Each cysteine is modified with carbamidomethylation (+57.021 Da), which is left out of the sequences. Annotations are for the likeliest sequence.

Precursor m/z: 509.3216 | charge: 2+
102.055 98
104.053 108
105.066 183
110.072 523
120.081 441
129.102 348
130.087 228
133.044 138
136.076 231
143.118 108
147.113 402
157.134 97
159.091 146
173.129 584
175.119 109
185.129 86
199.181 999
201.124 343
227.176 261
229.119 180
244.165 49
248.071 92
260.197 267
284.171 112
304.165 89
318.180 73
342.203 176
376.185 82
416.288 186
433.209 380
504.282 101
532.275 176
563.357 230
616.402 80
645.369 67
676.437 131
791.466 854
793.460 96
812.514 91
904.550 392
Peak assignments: 147.113 is y1 +K | 260.197 is y2 +I | 416.288 is y4 +GV | 563.357 is y5 +F | 676.437 is y6 +I | 791.466 is y7 +N(+0.98) | 904.550 is y8 +L | 227.176 is b2 +IL | 342.203 is b3 +N(+0.98) | 129.102 is y1-H2O | 130.087 is y1-NH3 | 199.181 is a2 | 201.124 is internal-LN(+0.98)-CO | 229.119 is internal-LN(+0.98) | 304.165 is internal-FGV | 318.180 is internal-IFG | 376.185 is internal-N(+0.98)IF | 433.209 is internal-N(+0.98)IFG | 120.081 is Imm-F
Sequence: ILN(+0.98)IFGVIK (very strong)
Chemical formula: C50H84N10O12; Calculated monoisotopic mass: 1016.6270 Da; Error: +1.6 ppm; Explained intensity: 65%; Backbone bonds with an ion: 7 of 8; Neutral mass: 1016.629 Da; Stretches of unproven order: G6-V7

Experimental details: Sampled organism(s): Homo sapiens. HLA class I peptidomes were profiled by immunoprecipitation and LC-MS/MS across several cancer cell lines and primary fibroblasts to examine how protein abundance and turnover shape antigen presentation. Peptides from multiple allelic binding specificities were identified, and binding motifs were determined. Sample conditions: material: cells; extract: HLA class I bound peptides (immunoprecipitation); fraction: SCX fraction 2. Fragmented by HCD.